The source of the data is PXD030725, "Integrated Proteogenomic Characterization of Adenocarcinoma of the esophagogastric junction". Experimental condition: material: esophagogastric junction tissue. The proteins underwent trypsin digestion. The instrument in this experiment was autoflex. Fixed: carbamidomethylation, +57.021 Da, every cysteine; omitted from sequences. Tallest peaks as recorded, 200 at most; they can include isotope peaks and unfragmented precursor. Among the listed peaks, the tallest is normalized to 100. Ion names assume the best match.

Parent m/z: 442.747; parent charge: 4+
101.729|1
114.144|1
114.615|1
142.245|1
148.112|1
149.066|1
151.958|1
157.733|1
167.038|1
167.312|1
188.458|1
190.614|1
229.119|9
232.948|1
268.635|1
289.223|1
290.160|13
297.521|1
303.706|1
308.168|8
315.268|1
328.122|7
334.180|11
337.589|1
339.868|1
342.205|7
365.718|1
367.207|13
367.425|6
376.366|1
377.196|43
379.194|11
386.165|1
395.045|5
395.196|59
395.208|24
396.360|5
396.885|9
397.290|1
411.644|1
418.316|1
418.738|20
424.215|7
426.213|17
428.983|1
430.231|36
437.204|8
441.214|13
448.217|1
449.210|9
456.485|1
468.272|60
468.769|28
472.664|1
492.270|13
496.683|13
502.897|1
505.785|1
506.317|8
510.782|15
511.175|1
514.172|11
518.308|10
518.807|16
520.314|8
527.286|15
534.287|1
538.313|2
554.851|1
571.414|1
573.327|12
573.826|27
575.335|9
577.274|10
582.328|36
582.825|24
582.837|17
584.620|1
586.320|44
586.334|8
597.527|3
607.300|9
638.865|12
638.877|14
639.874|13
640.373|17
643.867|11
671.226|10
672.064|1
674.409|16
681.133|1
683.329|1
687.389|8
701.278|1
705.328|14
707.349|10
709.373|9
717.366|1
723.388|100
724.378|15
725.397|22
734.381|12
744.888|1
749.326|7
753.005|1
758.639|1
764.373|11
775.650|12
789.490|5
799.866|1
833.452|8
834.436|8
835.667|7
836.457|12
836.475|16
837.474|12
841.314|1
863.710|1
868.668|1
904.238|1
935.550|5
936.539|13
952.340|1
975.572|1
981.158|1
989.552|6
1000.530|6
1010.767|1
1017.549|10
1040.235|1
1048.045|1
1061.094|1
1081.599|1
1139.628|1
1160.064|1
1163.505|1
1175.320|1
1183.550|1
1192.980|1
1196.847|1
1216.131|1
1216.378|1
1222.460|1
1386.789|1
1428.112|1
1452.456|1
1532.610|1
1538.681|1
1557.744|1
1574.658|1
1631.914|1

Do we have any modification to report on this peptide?
Negative.

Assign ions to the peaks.
723.388 is y6, 468.272 is y8(2+), 377.196 is b4-18, 430.231 is y4, 582.328 is y10(2+), 573.826 is y10-17(2+), 395.208 is b4, 582.825 is y10(2+) 13C, 418.738 is y7(2+), 836.475 is y7, 638.877 is y11(2+), 290.160 is b3-18, 367.207 is a4, 837.474 is y7 13C, 573.327 is y10-18(2+), 734.381 is b7, 229.119 is internal EV, 506.317 is internal VLHR, 833.452 is b8, 308.168 is b3, 687.389 is y12(2+), 586.334 is y5, 342.205 is internal LEV, 935.550 is y8

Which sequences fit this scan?
HGLSPLEVVLHRPGEK
Assignment confidence: confident
Competing matches: none in contention

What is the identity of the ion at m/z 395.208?
That peak, m/z 395.208, is b4: the first 4 residues (HGLS), charge 1+.